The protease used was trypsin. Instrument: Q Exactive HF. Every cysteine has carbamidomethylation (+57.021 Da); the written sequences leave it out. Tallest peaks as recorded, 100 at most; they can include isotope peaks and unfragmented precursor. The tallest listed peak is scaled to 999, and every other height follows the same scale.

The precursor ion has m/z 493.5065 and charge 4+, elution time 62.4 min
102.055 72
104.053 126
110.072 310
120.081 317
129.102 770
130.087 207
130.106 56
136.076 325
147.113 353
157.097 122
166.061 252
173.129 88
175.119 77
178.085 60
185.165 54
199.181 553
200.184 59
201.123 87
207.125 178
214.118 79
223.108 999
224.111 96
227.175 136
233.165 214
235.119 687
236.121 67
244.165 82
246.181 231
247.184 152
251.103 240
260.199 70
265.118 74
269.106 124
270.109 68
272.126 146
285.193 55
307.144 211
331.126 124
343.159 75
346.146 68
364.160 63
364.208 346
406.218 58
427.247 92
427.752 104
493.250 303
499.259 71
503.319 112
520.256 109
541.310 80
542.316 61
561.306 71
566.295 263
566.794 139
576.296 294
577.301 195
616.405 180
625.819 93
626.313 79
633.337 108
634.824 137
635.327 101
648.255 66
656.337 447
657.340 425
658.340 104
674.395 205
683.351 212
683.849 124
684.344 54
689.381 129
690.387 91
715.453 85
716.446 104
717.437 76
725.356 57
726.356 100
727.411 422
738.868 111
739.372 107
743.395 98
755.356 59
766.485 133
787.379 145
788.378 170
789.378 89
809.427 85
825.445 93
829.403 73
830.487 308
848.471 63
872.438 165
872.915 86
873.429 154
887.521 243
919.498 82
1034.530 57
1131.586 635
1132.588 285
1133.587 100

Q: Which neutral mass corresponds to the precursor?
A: The expression (m/z − 1.00728) × 4 evaluates to 1969.997 Da.

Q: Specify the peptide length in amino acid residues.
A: A total of 17 residues.

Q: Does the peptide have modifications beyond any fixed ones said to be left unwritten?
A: None.

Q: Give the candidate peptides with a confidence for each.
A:
- ILSYEPHPDASKLNVCK - 99%

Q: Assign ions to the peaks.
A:
  102.06 immonium E
  110.07 immonium H
  129.10 y_1-H2O
  130.09 y_1-NH3
  130.11 y_1-H2O isotope
  136.08 immonium Y
  147.11 y_1
  199.18 a_2
  200.18 a_2 isotope
  227.18 b_2
  307.14 y_2
  364.16 internal-EPH
  520.26 y_4
  566.30 y_10++
  566.79 y_10++ isotope
  625.82 y_11-H2O++
  633.34 y_5
  634.82 y_11++
  635.33 y_11++ isotope
  683.35 y_12++
  683.85 y_12++ isotope
  738.87 y_13-H2O++
  739.37 y_13-H2O++ isotope
  829.40 y_14++
  848.47 y_7
  872.92 y_15++
  919.50 y_8
  1034.53 y_9
  1131.59 y_10
  1132.59 y_10 isotope
  1133.59 y_10 2nd isotope

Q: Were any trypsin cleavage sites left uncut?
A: 1, after K12.

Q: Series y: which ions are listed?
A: y1, y2, y4, y5, y7, y8, y9, y10, y11, y12, y14 and y15.

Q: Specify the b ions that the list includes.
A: b2.